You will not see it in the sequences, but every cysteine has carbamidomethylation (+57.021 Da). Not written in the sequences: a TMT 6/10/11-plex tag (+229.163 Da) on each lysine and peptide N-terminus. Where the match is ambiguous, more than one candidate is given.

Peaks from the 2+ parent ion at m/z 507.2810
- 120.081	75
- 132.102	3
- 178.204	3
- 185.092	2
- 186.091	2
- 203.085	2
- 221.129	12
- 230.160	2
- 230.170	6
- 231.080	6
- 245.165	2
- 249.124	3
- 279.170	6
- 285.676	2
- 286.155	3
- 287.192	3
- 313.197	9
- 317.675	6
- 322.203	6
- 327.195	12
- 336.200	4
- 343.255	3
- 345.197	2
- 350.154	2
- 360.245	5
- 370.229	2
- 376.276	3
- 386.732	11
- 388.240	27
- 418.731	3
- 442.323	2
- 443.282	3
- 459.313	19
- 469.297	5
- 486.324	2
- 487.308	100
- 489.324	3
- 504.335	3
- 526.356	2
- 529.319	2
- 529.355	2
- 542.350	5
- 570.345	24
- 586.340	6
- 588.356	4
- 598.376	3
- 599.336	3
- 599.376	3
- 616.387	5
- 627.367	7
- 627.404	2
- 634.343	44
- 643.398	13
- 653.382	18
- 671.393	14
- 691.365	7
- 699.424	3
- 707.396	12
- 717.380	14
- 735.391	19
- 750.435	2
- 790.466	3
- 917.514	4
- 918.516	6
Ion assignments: 120.081 Imm-F | 132.102 y1 | 221.129 int. TF-CO | 230.170 cleaved tag | 249.124 int. TF | 279.170 y2 | 287.192 b1 | 360.245 a2 | 370.229 b2-H2O | 388.240 b2 | 459.313 a3 | 469.297 b3-H2O | 487.308 b3 | 570.345 b4-CH4SO | 634.343 b4 | 671.393 b5-CH4SO | 707.396 a5 | 717.380 b5-H2O | 735.391 b5
Rank 1: GTVM(ox)TFL
ID confidence: 99%
Also possible: none found
Calculated monoisotopic mass: 1012.5466 Da
Bonds covered: 6 of 6
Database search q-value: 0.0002
Protein: D-dopachrome decarboxylase (Ddt, O35215)
Position in protein: 112-118
Species: Mus musculus
Order taken from the database: none

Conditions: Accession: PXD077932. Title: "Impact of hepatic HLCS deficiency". The origin of the sample is Mus musculus. The sample: run type: fraction series; material: liver; genotype: Hlcs floxed; time: 24 h fasted; tmt mix: eGFP-injected control and iCre-injected Hlcs liver knockout; fraction: 2. Peptides were generated by digestion with trypsin. The instrument in this experiment was Orbitrap Fusion Lumos; ions were fragmented by HCD.